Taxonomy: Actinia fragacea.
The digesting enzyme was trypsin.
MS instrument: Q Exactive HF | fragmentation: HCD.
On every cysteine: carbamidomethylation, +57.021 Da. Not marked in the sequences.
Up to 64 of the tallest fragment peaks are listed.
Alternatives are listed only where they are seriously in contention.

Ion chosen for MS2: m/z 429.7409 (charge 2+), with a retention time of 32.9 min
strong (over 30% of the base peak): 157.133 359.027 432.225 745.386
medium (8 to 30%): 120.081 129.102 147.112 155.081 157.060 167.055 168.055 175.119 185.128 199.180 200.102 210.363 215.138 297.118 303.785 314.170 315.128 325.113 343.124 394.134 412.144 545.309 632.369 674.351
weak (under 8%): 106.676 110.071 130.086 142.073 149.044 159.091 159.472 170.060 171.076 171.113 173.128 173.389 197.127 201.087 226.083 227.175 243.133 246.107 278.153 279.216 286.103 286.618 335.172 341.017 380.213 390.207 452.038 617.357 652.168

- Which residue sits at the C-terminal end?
  Lysine, symbol K.

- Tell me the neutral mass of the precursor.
  Taking the proton mass 1.00728 off the m/z and then multiplying by 2 gives 857.467 Da.

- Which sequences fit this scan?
  * IAELPGMK 99%

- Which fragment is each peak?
  147.112 [y1]; 278.153 [y2]; 335.172 [y3]; 432.225 [y4]; 545.309 [y5]; 674.351 [y6]; 745.386 [y7]; 185.128 [b2]; 314.170 [b3]; 129.102 [y1-H2O]; 130.086 [y1-NH3]; 157.133 [a2]

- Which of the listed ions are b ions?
  b2 and b3.

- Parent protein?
  glutathione transferase (LOC116306842, A0A6P8IZ88, Actinia tenebrosa), residues 190 to 197.